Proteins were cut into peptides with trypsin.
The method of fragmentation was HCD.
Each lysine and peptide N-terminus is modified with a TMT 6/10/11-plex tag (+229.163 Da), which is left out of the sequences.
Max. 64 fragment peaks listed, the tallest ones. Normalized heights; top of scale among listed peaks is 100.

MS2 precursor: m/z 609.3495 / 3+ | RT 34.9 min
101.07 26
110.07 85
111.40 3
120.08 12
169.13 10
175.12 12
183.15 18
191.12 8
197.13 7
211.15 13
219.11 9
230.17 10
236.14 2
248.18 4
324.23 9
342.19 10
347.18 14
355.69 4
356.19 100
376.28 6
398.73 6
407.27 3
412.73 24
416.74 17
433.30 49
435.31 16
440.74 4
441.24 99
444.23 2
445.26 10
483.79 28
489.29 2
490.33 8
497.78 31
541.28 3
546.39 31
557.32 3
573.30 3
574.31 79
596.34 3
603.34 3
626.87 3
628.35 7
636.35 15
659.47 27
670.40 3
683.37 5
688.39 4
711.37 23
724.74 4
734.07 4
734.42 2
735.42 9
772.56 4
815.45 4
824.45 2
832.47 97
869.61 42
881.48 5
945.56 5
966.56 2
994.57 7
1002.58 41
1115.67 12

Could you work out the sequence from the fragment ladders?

Neutral mass 1825.027 Da (precursor m/z 609.3495, 3+).

The y series goes from the C-terminus, and its starting value is water plus a proton (19.018):
y1 175.12: +156.10 = R
y? 489.29: +314.17 = unidentified residues
y? 636.35: +147.06 = F
y? 735.42: +99.07 = V
y? 832.47: +97.05 = P
y? 945.56: +113.09 = L/I
y? 1002.58: +57.02 = G
y? 1115.67: +113.09 = L/I
Gap between the last y ion and the whole peptide (MH+): 710.36 = unidentified residues

b-ion series, N-terminus onward, starting at 1.007 (a proton):
b? 445.26: +444.25 = a gap (could be N + T, or Q + S, after taking off the terminal +229.16, in either order)
b? 574.31: +129.05 = E
b? 711.37: +137.06 = H
b? 824.45: +113.08 = L/I
b? 881.48: +57.03 = G
b? 994.57: +113.09 = L/I

Sequence with mass gaps: (444.25 Da)EHLGLPVF(314.17 Da)R. I and L are not distinguished.

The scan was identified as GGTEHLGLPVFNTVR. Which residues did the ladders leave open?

444.25: (tmt)-GGT, 444.254 by calculation
314.17: NTV, 314.159 by calculation
Whole peptide: calculated 1825.005 Da, measured 1825.027.

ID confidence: secure
Annotation:
  356.19 b5^2
  441.24 b7^2
  832.47 y7
  110.07 imm. H
  574.31 b4
  1002.58 y9
  497.78 b8^2
  412.73 b6^2
  711.37 b5
  183.15 internal LP-28
  416.74 y7^2
  636.35 y5
  211.15 internal LP
  120.08 imm. F
  175.12 y1
  1115.67 y10
  230.17 intact tag
  169.13 internal PV-28
  445.26 b3
  735.42 y6
  994.57 b8
  197.13 internal PV
  945.56 y8
  881.48 b7
  683.37 a5
  815.45 y7-17
  626.87 y11^2
  603.34 parent-18^3
  966.56 a8
  489.29 y4
  824.45 b6
  236.14 y4-18^2